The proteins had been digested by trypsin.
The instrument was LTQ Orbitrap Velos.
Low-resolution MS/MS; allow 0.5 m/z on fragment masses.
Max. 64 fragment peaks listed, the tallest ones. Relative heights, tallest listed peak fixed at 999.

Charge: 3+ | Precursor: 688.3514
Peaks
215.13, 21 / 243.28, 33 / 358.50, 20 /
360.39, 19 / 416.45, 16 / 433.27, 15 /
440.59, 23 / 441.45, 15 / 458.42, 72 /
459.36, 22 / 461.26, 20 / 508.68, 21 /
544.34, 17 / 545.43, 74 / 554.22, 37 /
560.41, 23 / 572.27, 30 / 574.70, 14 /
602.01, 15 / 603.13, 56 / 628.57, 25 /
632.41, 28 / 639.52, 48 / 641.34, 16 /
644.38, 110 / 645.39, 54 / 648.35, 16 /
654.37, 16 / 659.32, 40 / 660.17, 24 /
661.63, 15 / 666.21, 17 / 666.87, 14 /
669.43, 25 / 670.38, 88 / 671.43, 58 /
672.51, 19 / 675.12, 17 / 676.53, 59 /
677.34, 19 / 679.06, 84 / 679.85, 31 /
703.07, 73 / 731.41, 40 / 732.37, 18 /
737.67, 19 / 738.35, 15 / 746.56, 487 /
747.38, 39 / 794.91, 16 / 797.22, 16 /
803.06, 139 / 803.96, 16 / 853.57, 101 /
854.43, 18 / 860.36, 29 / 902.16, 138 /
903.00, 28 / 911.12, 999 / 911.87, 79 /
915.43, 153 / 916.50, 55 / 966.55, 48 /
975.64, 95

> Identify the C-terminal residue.
Residue: lysine (K).

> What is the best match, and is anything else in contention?
1) LEDTISSLDTKQESLQQK, 99%

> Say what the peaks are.
a2 at 215.13, b2 at 243.28, y9++ at 545.43, b5-H2O at 554.22, b5 at 572.27, y12++ at 703.07, y13++ at 746.56, y14++ at 803.06, y15++ at 853.57, y7 at 860.36, y16-H2O++ at 902.16, y16++ at 911.12, y17++ at 975.64

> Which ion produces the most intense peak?
That peak, m/z 911.12, is y16++: the last 16 residues (DTISSLDTKQESLQQK), charge 2+.

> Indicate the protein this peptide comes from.
Probable prefoldin subunit 6 (BEMITA_LOCUS6665, A0A9P0F3R8), residues 90 to 107.